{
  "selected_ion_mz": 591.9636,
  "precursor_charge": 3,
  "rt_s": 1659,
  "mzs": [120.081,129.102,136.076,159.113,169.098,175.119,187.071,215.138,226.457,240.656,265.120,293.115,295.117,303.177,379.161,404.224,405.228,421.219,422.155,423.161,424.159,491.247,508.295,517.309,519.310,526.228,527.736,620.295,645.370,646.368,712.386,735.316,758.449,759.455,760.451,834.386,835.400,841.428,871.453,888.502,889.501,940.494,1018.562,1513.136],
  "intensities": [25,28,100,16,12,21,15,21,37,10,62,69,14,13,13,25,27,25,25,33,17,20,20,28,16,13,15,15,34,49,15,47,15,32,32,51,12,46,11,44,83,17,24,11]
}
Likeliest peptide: RHTIFGEVVDEESQK
Certainty: 99%
Modified residues: none
Formula: C76H120N22O27
Precursor error: -0.2 ppm
Explained intensity: 25%
Bond coverage: 7 of 14
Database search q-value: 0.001
Neutral mass: 1772.869 Da
Order taken from the database: R1-I4, F5-G6, E12-K15
What each peak is: 120.081 = imm. F, 129.102 = y1-H2O, 421.219 = b7++, 491.247 = y4, 508.295 = b4, 620.295 = y5, 712.386 = b6, 735.316 = y6, 834.386 = y7, 841.428 = b7, 940.494 = b8

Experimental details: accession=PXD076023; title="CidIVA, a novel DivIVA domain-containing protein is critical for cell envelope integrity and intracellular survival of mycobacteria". Conditions of this sample: organism: Mycobacterium smegmatis; material: cell lysate immunoprecipitate; treatment: anti-FLAG pull-down; time: 12 h growth. Proteins were cut into peptides with trypsin. Fragment spectra were generated by HCD and measured on orbitrap.